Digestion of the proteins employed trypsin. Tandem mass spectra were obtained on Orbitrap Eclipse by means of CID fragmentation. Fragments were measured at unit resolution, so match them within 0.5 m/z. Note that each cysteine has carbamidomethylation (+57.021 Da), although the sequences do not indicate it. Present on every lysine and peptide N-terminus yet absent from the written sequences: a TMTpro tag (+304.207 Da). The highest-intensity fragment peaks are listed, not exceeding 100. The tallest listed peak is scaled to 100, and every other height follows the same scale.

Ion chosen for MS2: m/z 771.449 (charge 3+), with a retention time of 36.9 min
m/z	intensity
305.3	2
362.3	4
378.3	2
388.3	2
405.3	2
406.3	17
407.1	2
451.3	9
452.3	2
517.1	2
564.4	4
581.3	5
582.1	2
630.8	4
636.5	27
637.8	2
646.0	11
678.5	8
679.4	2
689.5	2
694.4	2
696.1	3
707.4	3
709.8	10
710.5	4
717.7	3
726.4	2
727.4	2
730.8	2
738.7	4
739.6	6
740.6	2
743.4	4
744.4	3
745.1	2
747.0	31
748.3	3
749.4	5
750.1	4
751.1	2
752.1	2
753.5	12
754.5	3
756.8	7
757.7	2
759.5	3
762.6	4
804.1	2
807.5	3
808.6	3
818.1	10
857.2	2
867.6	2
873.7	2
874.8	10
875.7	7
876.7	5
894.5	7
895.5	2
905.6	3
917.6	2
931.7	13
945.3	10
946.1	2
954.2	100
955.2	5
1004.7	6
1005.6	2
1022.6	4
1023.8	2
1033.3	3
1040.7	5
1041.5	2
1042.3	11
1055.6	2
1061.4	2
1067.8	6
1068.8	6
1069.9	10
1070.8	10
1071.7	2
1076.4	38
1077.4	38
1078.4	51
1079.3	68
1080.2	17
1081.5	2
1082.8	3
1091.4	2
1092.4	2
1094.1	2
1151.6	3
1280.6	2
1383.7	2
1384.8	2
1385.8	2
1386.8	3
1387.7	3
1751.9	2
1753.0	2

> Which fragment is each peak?
mz,ion
954.2,y11(2+)
636.5,y11(3+)
406.3,b1
931.7,b11(2+)
753.5,b8(2+)
646.0,b6(2+)
874.8,b10(2+)
818.1,b9(2+)
945.3,y11-H2O(2+)
709.8,b7(2+)
451.3,y1
678.5,y3
894.5,y5
581.3,b5(2+)
564.4,y2
1022.6,y6
807.5,y4
1151.6,y7
905.6,y10(2+)
407.1,b1 isotope
1023.8,y6 isotope
452.3,y1 isotope
1280.6,y8
679.4,y3 isotope
895.5,y5 isotope

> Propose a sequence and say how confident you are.
TPPKEEQSENLK
Confidence: firm, 99%

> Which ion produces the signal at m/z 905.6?
m/z 905.6 is identified as y10(2+), representing the last 10 residues (PKEEQSENLK), charge 2+.

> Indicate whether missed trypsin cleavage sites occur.
1: after K4.